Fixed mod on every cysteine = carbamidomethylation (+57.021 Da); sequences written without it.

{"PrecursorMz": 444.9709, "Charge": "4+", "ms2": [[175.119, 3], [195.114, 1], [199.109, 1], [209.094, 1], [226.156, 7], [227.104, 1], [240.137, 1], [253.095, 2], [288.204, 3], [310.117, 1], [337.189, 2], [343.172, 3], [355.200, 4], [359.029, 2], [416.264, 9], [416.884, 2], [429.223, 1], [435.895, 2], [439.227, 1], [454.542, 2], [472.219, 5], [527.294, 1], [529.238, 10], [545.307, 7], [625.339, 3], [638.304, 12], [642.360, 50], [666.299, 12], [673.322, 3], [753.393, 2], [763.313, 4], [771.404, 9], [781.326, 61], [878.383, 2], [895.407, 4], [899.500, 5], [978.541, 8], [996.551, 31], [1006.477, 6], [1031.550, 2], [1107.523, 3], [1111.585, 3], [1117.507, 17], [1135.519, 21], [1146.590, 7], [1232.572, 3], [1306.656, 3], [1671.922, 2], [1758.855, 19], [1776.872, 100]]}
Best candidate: RGEEGHDPKEPEQLR (confident)
Mods: none
Calculated mass: 1775.8551 Da
Intensity explained: 90%
Bond coverage: 12 of 14
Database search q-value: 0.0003
Source protein: Heterogeneous nuclear ribonucleoprotein A3 (HNRNPA3, P51991)
Residues: 21-35
Taxon: Homo sapiens
Observed mass: 1775.854 Da
Fragment matches: 175.119 -> y1 | 199.109 -> int. EP-CO | 209.094 -> int. EP-H2O | 226.156 -> int. PK | 227.104 -> int. EP | 253.095 -> int. HD | 288.204 -> y2 | 310.117 -> int. GHD | 337.189 -> int. PKE-H2O | 343.172 -> b3 | 355.200 -> int. PKE | 416.264 -> y3 | 416.884 -> y10(3+) | 435.895 -> y11(3+) | 454.542 -> b12(3+) | 472.219 -> b4 | 527.294 -> y4-H2O | 529.238 -> b5 | 545.307 -> y4 | 625.339 -> y5-NH3 | 638.304 -> a6 | 642.360 -> y5 | 666.299 -> b6 | 753.393 -> y6-H2O | 763.313 -> b7-H2O | 771.404 -> y6 | 781.326 -> b7 | 878.383 -> b8 | 899.500 -> y7 | 978.541 -> y8-H2O | 996.551 -> y8 | 1006.477 -> b9 | 1107.523 -> a10 | 1111.585 -> y9 | 1117.507 -> b10-H2O | 1135.519 -> b10 | 1232.572 -> b11 | 1776.872 -> precursor

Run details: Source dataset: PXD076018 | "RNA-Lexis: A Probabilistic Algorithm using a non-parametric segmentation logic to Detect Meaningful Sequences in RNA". The sample is from Homo sapiens. Peptides were generated by digestion with trypsin. For these measurements the instrument was Orbitrap Exploris 480. Charge deconvolution was applied to those fragments whose charge was readable.